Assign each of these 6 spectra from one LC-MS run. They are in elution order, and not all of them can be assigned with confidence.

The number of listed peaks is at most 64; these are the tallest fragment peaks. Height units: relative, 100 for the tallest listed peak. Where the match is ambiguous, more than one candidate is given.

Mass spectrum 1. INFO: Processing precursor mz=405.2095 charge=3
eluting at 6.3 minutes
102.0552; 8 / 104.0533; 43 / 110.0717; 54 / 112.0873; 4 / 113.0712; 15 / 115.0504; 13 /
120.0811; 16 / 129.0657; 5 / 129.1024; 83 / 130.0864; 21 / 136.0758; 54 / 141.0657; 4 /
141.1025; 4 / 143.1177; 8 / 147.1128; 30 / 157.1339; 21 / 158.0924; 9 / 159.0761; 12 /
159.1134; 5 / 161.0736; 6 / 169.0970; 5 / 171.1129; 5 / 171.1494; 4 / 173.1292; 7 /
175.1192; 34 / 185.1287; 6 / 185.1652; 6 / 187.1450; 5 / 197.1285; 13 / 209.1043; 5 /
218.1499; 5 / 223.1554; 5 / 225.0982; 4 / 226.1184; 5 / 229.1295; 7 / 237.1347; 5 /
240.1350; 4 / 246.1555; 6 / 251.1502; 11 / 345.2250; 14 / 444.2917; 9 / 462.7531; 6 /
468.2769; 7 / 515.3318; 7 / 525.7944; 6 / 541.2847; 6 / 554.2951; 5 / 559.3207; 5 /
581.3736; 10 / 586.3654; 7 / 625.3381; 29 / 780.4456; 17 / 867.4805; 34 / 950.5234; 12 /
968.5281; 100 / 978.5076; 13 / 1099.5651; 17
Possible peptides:
1) GGMTSH[Carbamidomethyl]AAVVAR 90%
Modifications: carbamidomethylation on H6
Stretches of unproven order: none
Labelled peaks:
102.0552; 8 [unassigned] / 104.0533; 43 [imm(M)] / 110.0717; 54 [imm(H)] / 112.0873; 4 [imm(R-NH3)] / 113.0712; 15 [unassigned] / 115.0504; 13 [b2] /
120.0811; 16 [unassigned] / 129.0657; 5 [unassigned] / 129.1024; 83 [unassigned] / 130.0864; 21 [unassigned] / 136.0758; 54 [unassigned] / 141.0657; 4 [unassigned] /
141.1025; 4 [unassigned] / 143.1177; 8 [AV-CO internal] / 147.1128; 30 [unassigned] / 157.1339; 21 [unassigned] / 158.0924; 9 [y1-NH3] / 159.0761; 12 [unassigned] /
159.1134; 5 [unassigned] / 161.0736; 6 [unassigned] / 169.0970; 5 [unassigned] / 171.1129; 5 [AV internal] / 171.1494; 4 [unassigned] / 173.1292; 7 [unassigned] /
175.1192; 34 [y1] / 185.1287; 6 [unassigned] / 185.1652; 6 [unassigned] / 187.1450; 5 [unassigned] / 197.1285; 13 [unassigned] / 209.1043; 5 [unassigned] /
218.1499; 5 [unassigned] / 223.1554; 5 [unassigned] / 225.0982; 4 [unassigned] / 226.1184; 5 [unassigned] / 229.1295; 7 [y2-NH3] / 237.1347; 5 [unassigned] /
240.1350; 4 [unassigned] / 246.1555; 6 [y2] / 251.1502; 11 [unassigned] / 345.2250; 14 [y3] / 444.2917; 9 [y4] / 462.7531; 6 [unassigned] /
468.2769; 7 [unassigned] / 515.3318; 7 [y5] / 525.7944; 6 [unassigned] / 541.2847; 6 [y10-H2O++] / 554.2951; 5 [unassigned] / 559.3207; 5 [unassigned] /
581.3736; 10 [unassigned] / 586.3654; 7 [y6] / 625.3381; 29 [unassigned] / 780.4456; 17 [y7] / 867.4805; 34 [y8] / 950.5234; 12 [y9-H2O] /
968.5281; 100 [y9] / 978.5076; 13 [unassigned] / 1099.5651; 17 [y10]

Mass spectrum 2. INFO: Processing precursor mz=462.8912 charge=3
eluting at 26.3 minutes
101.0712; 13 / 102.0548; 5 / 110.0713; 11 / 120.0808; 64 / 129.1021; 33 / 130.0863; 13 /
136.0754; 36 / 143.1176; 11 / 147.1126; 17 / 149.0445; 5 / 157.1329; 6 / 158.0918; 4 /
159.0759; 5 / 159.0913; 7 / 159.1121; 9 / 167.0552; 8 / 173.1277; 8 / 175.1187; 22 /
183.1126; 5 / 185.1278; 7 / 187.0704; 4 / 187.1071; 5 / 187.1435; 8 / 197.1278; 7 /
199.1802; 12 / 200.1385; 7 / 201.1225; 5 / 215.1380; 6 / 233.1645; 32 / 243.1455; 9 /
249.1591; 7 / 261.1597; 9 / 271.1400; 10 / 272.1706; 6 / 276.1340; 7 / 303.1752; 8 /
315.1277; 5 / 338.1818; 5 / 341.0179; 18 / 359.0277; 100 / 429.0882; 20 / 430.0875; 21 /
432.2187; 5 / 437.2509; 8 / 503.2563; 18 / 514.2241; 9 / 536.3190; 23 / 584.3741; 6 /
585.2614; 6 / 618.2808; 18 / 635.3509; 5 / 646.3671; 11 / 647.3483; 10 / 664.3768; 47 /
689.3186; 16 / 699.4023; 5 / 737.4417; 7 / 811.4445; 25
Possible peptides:
1) [Carbamidomethyl]-NVQDAIADAEQR 65%
Labelled peaks:
101.0712; 13 [imm(Q)] / 102.0548; 5 [imm(E)] / 110.0713; 11 [unassigned] / 120.0808; 64 [unassigned] / 129.1021; 33 [unassigned] / 130.0863; 13 [unassigned] /
136.0754; 36 [unassigned] / 143.1176; 11 [unassigned] / 147.1126; 17 [unassigned] / 149.0445; 5 [unassigned] / 157.1329; 6 [unassigned] / 158.0918; 4 [y1-NH3] /
159.0759; 5 [unassigned] / 159.0913; 7 [unassigned] / 159.1121; 9 [unassigned] / 167.0552; 8 [unassigned] / 173.1277; 8 [unassigned] / 175.1187; 22 [y1] /
183.1126; 5 [unassigned] / 185.1278; 7 [unassigned] / 187.0704; 4 [unassigned] / 187.1071; 5 [unassigned] / 187.1435; 8 [unassigned] / 197.1278; 7 [unassigned] /
199.1802; 12 [unassigned] / 200.1385; 7 [unassigned] / 201.1225; 5 [unassigned] / 215.1380; 6 [unassigned] / 233.1645; 32 [unassigned] / 243.1455; 9 [a2] /
249.1591; 7 [unassigned] / 261.1597; 9 [unassigned] / 271.1400; 10 [b2] / 272.1706; 6 [unassigned] / 276.1340; 7 [unassigned] / 303.1752; 8 [y2] /
315.1277; 5 [unassigned] / 338.1818; 5 [unassigned] / 341.0179; 18 [unassigned] / 359.0277; 100 [unassigned] / 429.0882; 20 [unassigned] / 430.0875; 21 [unassigned] /
432.2187; 5 [y3] / 437.2509; 8 [unassigned] / 503.2563; 18 [y4] / 514.2241; 9 [b4] / 536.3190; 23 [unassigned] / 584.3741; 6 [unassigned] /
585.2614; 6 [b5] / 618.2808; 18 [y5] / 635.3509; 5 [unassigned] / 646.3671; 11 [unassigned] / 647.3483; 10 [unassigned] / 664.3768; 47 [unassigned] /
689.3186; 16 [y6] / 699.4023; 5 [unassigned] / 737.4417; 7 [unassigned] / 811.4445; 25 [unassigned]

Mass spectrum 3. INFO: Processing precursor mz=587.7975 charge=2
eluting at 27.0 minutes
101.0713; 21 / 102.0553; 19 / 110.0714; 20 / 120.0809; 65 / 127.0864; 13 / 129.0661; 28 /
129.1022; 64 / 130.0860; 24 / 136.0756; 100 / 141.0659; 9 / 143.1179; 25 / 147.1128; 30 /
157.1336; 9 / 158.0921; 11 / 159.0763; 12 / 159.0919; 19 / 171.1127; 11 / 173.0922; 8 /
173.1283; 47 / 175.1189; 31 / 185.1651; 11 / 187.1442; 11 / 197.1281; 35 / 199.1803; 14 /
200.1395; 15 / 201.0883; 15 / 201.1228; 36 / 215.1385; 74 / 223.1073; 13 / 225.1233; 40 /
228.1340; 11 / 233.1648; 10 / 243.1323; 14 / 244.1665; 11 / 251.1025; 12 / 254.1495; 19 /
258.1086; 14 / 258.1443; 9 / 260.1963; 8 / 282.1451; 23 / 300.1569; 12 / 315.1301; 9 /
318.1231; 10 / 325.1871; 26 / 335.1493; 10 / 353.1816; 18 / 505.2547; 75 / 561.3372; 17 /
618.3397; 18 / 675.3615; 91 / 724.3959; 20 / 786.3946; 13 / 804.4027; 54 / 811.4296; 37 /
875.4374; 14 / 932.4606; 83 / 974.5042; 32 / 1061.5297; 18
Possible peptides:
1) QNGAQ[Deamidated]GIGLC[Carbamidomethyl]R 90%
Modifications: deamidation on Q5 and carbamidomethylation on C10
Stretches of unproven order: Q1-N2, G8-L9
Labelled peaks:
101.0713; 21 [a1] / 102.0553; 19 [unassigned] / 110.0714; 20 [unassigned] / 120.0809; 65 [unassigned] / 127.0864; 13 [unassigned] / 129.0661; 28 [unassigned] /
129.1022; 64 [unassigned] / 130.0860; 24 [unassigned] / 136.0756; 100 [unassigned] / 141.0659; 9 [unassigned] / 143.1179; 25 [unassigned] / 147.1128; 30 [unassigned] /
157.1336; 9 [unassigned] / 158.0921; 11 [y1-NH3] / 159.0763; 12 [unassigned] / 159.0919; 19 [unassigned] / 171.1127; 11 [unassigned] / 173.0922; 8 [unassigned] /
173.1283; 47 [unassigned] / 175.1189; 31 [y1] / 185.1651; 11 [unassigned] / 187.1442; 11 [unassigned] / 197.1281; 35 [unassigned] / 199.1803; 14 [unassigned] /
200.1395; 15 [unassigned] / 201.0883; 15 [unassigned] / 201.1228; 36 [unassigned] / 215.1385; 74 [unassigned] / 223.1073; 13 [unassigned] / 225.1233; 40 [unassigned] /
228.1340; 11 [GIG internal] / 233.1648; 10 [unassigned] / 243.1323; 14 [unassigned] / 244.1665; 11 [unassigned] / 251.1025; 12 [unassigned] / 254.1495; 19 [unassigned] /
258.1086; 14 [GAQ[Deamidated] internal] / 258.1443; 9 [unassigned] / 260.1963; 8 [unassigned] / 282.1451; 23 [unassigned] / 300.1569; 12 [Q[Deamidated]GI internal] / 315.1301; 9 [GAQ[Deamidated]G internal] /
318.1231; 10 [y2-NH3] / 325.1871; 26 [unassigned] / 335.1493; 10 [y2] / 353.1816; 18 [unassigned] / 505.2547; 75 [y4] / 561.3372; 17 [unassigned] /
618.3397; 18 [y5] / 675.3615; 91 [y6] / 724.3959; 20 [unassigned] / 786.3946; 13 [unassigned] / 804.4027; 54 [y7] / 811.4296; 37 [unassigned] /
875.4374; 14 [y8] / 932.4606; 83 [y9] / 974.5042; 32 [unassigned] / 1061.5297; 18 [unassigned]

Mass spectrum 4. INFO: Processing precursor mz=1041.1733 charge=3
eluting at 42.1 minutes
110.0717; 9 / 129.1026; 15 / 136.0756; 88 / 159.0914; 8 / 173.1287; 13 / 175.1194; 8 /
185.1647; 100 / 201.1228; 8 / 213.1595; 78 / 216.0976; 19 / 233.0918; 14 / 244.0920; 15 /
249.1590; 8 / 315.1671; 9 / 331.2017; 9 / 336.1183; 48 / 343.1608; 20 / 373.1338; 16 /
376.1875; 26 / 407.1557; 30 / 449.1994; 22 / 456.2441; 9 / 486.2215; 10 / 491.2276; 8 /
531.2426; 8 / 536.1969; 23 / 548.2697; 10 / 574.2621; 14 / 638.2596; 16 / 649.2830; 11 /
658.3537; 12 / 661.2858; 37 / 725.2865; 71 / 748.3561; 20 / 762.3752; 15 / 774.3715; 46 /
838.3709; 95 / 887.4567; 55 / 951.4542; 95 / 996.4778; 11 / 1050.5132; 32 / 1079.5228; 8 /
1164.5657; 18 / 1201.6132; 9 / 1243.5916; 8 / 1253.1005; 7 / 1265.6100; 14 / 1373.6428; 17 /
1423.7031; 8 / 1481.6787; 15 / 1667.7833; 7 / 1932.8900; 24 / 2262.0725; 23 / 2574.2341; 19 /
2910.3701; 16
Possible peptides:
1) VLYD[Carbamidomethyl]AEISQIHQSVTDTNVILSM[Oxidation]DNSR 70%
Labelled peaks:
110.0717; 9 [imm(H)] / 129.1026; 15 [unassigned] / 136.0756; 88 [imm(Y)] / 159.0914; 8 [unassigned] / 173.1287; 13 [IS-CO internal] / 175.1194; 8 [y1] /
185.1647; 100 [a2] / 201.1228; 8 [IS internal] / 213.1595; 78 [b2] / 216.0976; 19 [SQ internal] / 233.0918; 14 [unassigned] / 244.0920; 15 [D[Carbamidomethyl]A internal] /
249.1590; 8 [unassigned] / 315.1671; 9 [QSV internal] / 331.2017; 9 [unassigned] / 336.1183; 48 [YD[Carbamidomethyl] internal] / 343.1608; 20 [unassigned] / 373.1338; 16 [D[Carbamidomethyl]AE internal] /
376.1875; 26 [y3] / 407.1557; 30 [YD[Carbamidomethyl]A internal] / 449.1994; 22 [LYD[Carbamidomethyl] internal] / 456.2441; 9 [unassigned] / 486.2215; 10 [D[Carbamidomethyl]AEI internal] / 491.2276; 8 [y4] /
531.2426; 8 [unassigned] / 536.1969; 23 [YD[Carbamidomethyl]AE internal] / 548.2697; 10 [b4] / 574.2621; 14 [unassigned] / 638.2596; 16 [y5] / 649.2830; 11 [unassigned] /
658.3537; 12 [unassigned] / 661.2858; 37 [y6-CH4SO] / 725.2865; 71 [y6] / 748.3561; 20 [b6] / 762.3752; 15 [b13-H2O++] / 774.3715; 46 [y7-CH4SO] /
838.3709; 95 [y7] / 887.4567; 55 [y8-CH4SO] / 951.4542; 95 [y8] / 996.4778; 11 [unassigned] / 1050.5132; 32 [y9] / 1079.5228; 8 [unassigned] /
1164.5657; 18 [y10] / 1201.6132; 9 [y11-CH4SO] / 1243.5916; 8 [y22-NH3++] / 1253.1005; 7 [unassigned] / 1265.6100; 14 [y11] / 1373.6428; 17 [b24++] /
1423.7031; 8 [unassigned] / 1481.6787; 15 [y13] / 1667.7833; 7 [y15] / 1932.8900; 24 [y17] / 2262.0725; 23 [unassigned] / 2574.2341; 19 [y23] /
2910.3701; 16 [unassigned]

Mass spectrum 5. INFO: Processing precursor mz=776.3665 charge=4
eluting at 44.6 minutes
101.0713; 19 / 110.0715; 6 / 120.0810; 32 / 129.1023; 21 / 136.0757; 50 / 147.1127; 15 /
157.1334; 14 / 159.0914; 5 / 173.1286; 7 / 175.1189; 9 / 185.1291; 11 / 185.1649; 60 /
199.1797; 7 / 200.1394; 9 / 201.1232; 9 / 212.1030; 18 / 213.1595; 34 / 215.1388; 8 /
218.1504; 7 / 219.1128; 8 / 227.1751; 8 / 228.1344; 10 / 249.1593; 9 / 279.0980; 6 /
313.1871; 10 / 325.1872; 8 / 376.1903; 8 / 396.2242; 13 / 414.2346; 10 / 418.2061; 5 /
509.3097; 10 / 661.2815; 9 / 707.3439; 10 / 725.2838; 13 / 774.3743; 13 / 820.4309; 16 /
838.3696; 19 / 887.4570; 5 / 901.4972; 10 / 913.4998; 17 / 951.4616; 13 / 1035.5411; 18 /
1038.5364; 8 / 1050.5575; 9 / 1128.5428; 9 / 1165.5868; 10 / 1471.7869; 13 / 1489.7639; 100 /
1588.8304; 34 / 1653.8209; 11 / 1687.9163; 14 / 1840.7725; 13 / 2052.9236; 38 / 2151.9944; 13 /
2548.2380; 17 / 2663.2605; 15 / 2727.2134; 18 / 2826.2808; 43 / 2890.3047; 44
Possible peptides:
1) VLYDAEISQIHQSVTDTNVILSM[Oxidation]DNSR plus a potassium ion in place of a proton (+37.956 Da), site not determined 40%
Labelled peaks:
101.0713; 19 [imm(Q)] / 110.0715; 6 [imm(H)] / 120.0810; 32 [unassigned] / 129.1023; 21 [unassigned] / 136.0757; 50 [imm(Y)] / 147.1127; 15 [unassigned] /
157.1334; 14 [unassigned] / 159.0914; 5 [unassigned] / 173.1286; 7 [unassigned] / 175.1189; 9 [y1] / 185.1291; 11 [unassigned] / 185.1649; 60 [a2] /
199.1797; 7 [unassigned] / 200.1394; 9 [unassigned] / 201.1232; 9 [unassigned] / 212.1030; 18 [unassigned] / 213.1595; 34 [b2] / 215.1388; 8 [unassigned] /
218.1504; 7 [unassigned] / 219.1128; 8 [unassigned] / 227.1751; 8 [unassigned] / 228.1344; 10 [unassigned] / 249.1593; 9 [unassigned] / 279.0980; 6 [unassigned] /
313.1871; 10 [unassigned] / 325.1872; 8 [unassigned] / 376.1903; 8 [y3] / 396.2242; 13 [unassigned] / 414.2346; 10 [unassigned] / 418.2061; 5 [unassigned] /
509.3097; 10 [unassigned] / 661.2815; 9 [unassigned] / 707.3439; 10 [unassigned] / 725.2838; 13 [y6] / 774.3743; 13 [y7-CH4SO] / 820.4309; 16 [unassigned] /
838.3696; 19 [y7] / 887.4570; 5 [y8-CH4SO] / 901.4972; 10 [unassigned] / 913.4998; 17 [unassigned] / 951.4616; 13 [y8] / 1035.5411; 18 [unassigned] /
1038.5364; 8 [unassigned] / 1050.5575; 9 [unassigned] / 1128.5428; 9 [unassigned] / 1165.5868; 10 [unassigned] / 1471.7869; 13 [unassigned] / 1489.7639; 100 [unassigned] /
1588.8304; 34 [unassigned] / 1653.8209; 11 [unassigned] / 1687.9163; 14 [unassigned] / 1840.7725; 13 [unassigned] / 2052.9236; 38 [b18] / 2151.9944; 13 [b19] /
2548.2380; 17 [b23-CH4SO] / 2663.2605; 15 [b24-CH4SO] / 2727.2134; 18 [b24] / 2826.2808; 43 [y25-CH4SO] / 2890.3047; 44 [y25]

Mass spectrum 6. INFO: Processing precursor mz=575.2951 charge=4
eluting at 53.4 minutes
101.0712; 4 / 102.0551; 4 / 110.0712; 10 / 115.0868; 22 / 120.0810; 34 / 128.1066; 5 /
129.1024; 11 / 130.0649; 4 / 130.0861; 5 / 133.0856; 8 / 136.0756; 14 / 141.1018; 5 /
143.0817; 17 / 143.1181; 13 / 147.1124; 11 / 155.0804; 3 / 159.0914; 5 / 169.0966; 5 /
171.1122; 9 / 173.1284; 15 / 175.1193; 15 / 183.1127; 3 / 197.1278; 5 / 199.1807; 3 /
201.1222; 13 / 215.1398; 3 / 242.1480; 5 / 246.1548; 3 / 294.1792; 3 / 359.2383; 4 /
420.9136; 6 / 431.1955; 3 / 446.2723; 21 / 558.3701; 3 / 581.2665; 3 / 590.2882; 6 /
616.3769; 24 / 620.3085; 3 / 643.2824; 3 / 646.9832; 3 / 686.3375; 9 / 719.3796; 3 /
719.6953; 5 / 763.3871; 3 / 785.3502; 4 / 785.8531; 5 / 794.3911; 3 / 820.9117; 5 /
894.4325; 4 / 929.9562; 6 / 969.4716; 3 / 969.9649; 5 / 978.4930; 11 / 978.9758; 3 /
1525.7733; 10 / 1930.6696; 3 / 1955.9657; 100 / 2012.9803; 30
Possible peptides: no peptide assigned

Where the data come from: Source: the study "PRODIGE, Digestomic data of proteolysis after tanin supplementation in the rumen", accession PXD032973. In terms of species, the sample is from Medicago x varia. Proteins were proteolysed with trypsin.